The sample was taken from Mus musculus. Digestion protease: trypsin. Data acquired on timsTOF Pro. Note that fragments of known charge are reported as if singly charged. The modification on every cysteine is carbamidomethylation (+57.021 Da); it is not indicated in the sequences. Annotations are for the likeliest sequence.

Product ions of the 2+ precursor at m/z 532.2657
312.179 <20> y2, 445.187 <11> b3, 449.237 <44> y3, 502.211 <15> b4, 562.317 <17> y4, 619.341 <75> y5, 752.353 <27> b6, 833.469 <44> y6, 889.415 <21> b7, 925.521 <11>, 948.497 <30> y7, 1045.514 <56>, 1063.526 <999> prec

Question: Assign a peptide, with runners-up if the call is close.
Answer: DDK[hydroxyisobutyryl]GIHHR
Certainty: probable, 90%
Other candidates: none in contention